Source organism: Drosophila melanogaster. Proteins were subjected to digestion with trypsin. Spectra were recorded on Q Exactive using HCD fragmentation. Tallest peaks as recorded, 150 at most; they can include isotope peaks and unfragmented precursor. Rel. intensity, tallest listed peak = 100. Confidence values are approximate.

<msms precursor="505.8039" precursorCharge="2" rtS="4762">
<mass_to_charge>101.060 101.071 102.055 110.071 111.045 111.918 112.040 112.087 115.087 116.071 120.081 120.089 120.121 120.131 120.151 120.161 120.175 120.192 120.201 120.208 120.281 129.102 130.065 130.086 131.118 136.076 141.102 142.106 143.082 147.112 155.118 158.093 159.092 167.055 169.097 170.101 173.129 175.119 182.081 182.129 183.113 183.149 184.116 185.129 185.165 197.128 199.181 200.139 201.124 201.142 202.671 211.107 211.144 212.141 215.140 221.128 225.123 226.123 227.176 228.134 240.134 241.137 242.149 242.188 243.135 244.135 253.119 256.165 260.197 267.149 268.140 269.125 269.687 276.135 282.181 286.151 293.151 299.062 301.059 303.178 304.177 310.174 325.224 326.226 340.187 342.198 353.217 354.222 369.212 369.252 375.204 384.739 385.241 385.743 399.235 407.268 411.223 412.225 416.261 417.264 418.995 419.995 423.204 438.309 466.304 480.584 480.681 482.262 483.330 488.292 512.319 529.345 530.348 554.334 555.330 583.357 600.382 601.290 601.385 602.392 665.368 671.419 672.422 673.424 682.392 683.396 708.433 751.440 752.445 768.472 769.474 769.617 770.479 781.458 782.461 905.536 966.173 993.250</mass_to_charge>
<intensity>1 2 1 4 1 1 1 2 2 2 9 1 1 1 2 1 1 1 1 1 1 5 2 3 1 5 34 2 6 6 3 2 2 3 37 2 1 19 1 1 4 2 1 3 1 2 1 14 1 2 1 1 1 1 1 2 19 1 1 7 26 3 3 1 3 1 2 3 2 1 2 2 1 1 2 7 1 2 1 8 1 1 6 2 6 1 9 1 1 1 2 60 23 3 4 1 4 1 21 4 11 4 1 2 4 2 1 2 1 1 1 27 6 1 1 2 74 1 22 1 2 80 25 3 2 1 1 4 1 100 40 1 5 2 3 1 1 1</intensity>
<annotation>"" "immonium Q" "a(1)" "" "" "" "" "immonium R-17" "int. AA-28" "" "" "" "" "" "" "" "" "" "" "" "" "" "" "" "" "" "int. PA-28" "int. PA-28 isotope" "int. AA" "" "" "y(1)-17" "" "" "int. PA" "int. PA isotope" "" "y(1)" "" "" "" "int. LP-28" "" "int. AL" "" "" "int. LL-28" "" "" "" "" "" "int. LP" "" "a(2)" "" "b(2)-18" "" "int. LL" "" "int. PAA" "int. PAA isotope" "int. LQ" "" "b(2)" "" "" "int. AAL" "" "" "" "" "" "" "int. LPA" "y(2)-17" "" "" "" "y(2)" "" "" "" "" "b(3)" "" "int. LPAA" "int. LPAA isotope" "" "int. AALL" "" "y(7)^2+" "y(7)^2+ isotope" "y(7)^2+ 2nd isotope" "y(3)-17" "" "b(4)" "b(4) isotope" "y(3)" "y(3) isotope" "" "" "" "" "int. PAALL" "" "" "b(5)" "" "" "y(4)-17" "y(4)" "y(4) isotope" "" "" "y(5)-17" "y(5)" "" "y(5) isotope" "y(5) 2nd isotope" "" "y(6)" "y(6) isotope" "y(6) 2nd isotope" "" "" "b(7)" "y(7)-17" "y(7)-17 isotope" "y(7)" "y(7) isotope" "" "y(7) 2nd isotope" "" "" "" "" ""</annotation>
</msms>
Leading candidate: [Acetyl]-SLPAALLQR - 0.99
PTMs: acetylation on the N-terminus
Chemical formula: C45H79N13O13
Calculated mass: 1009.5920 Da
Mass error: +1.2 ppm
Bond coverage: 7 of 8
Taxon: Drosophila melanogaster
Observed mass: 1009.593 Da